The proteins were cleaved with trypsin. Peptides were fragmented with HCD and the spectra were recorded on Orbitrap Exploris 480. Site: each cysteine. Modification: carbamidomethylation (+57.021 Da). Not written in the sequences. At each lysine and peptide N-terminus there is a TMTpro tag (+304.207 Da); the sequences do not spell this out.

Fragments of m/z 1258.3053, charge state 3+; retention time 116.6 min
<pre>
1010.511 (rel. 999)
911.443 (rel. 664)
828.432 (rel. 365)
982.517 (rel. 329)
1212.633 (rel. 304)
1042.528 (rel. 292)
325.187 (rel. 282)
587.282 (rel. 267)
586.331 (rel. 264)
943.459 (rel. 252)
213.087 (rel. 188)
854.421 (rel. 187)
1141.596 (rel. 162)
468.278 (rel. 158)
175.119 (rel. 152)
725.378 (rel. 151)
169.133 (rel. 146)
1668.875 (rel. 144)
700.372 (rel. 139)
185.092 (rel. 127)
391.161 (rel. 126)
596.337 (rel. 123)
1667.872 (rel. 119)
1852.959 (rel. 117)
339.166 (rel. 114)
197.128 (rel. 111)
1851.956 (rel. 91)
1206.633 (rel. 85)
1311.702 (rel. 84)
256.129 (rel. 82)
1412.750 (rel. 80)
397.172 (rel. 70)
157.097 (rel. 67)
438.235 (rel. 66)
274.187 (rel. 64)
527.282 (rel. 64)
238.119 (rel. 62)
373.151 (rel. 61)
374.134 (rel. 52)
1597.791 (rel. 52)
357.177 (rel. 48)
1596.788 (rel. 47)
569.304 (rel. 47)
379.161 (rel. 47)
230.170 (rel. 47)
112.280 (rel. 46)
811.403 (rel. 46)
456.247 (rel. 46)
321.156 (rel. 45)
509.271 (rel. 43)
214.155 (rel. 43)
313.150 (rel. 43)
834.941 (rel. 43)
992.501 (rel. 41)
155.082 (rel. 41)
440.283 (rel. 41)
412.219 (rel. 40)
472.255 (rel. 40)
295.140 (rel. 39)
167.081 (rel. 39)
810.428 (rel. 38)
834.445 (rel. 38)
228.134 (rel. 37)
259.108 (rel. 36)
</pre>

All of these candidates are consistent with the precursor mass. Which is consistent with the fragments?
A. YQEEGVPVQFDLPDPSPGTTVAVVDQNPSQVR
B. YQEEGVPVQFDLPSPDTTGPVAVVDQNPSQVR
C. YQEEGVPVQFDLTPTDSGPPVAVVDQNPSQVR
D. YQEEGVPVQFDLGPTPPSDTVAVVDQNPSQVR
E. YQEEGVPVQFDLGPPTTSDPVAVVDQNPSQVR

Option A, YQEEGVPVQFDLPDPSPGTTVAVVDQNPSQVR. Series b and y, matched ions: 22 for A, 20 for B, 18 for C, 19 for D and 18 for E.

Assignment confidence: 99%
Annotated peaks: 155.082 -> PG internal; 157.097 -> GV internal; 167.081 -> PS-H2O internal; 169.133 -> VP-CO internal; 175.119 -> y1; 185.092 -> PS internal; 197.128 -> VP internal; 213.087 -> PD internal; 228.134 -> VQ internal; 238.119 -> PGT-H2O internal; 256.129 -> PGT internal; 274.187 -> y2; 295.140 -> PSQ-H2O internal; 313.150 -> PSQ internal; 325.187 -> PVQ internal; 339.166 -> PSPG internal; 357.177 -> PGTT internal; 391.161 -> QFD internal; 397.172 -> PDPS internal; 412.219 -> PSQV internal; 440.283 -> a1; 456.247 -> PGTTV internal; 468.278 -> b1; 472.255 -> y4-NH3; 527.282 -> PGTTVA internal; 569.304 -> y5-NH3; 586.331 -> y5; 587.282 -> PVQFD internal; 596.337 -> b2; 700.372 -> y6; 725.378 -> b3; 810.428 -> y7-H2O; 811.403 -> y7-NH3; 828.432 -> y7; 834.445 -> y16 2+; 834.941 -> y16 2+ M+1; 854.421 -> b4; 911.443 -> b5; 943.459 -> y8; 982.517 -> a6; 992.501 -> b6-H2O; 1010.511 -> b6; 1042.528 -> y9; 1141.596 -> y10; 1206.633 -> b8; 1212.633 -> y11; 1311.702 -> y12; 1412.750 -> y13; 1596.788 -> b11; 1597.791 -> b11 M+1; 1667.872 -> y16; 1668.875 -> y16 M+1; 1851.956 -> y18; 1852.959 -> y18 M+1